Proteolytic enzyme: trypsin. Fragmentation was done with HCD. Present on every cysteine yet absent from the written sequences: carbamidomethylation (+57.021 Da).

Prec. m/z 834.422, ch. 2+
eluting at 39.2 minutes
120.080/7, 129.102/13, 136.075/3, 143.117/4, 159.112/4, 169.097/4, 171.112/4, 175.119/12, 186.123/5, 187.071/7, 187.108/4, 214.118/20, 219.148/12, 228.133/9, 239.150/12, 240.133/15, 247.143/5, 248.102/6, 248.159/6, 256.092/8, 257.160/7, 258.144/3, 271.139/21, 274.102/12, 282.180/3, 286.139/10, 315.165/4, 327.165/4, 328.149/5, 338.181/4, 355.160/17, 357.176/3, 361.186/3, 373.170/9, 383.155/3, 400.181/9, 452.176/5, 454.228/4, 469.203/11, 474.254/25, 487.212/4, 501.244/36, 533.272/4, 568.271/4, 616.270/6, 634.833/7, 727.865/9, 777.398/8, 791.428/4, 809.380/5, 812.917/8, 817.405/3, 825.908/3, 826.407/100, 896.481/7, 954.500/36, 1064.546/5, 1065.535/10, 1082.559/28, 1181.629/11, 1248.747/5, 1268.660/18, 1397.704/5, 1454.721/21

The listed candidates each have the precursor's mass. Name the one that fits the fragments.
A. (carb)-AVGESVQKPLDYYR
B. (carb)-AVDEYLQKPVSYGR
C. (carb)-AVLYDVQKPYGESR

Which one? A, (carb)-AVGESVQKPLDYYR. Ion matches (b and y): 18 for A, 5 for B and 5 for C.

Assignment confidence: very high, 99%
Explained peaks:
175.119 → y1
338.181 → y2
501.244 → y3
616.270 → y4
826.407 → y6
954.500 → y7
1082.559 → y8
1181.629 → y9
1268.660 → y10
634.833 → y10++
1397.704 → y11
1454.721 → y12
727.865 → y12++
777.398 → y13++
214.118 → b2
271.139 → b3
400.181 → b4
487.212 → b5
809.380 → y6-NH3
1064.546 → y8-H2O
1065.535 → y8-NH3
533.272 → y8-NH3++
469.203 → b5-H2O
568.271 → b6-H2O
186.123 → a2
825.908 → p-NH3++
159.112 → int. SV-CO
169.097 → int. SV-H2O
187.071 → int. GE
187.108 → int. SV
228.133 → int. VQ
256.092 → int. GES-H2O
257.160 → int. QK
274.102 → int. GES
286.139 → int. VGE
315.165 → int. SVQ
373.170 → int. VGES
136.075 → Imm-Y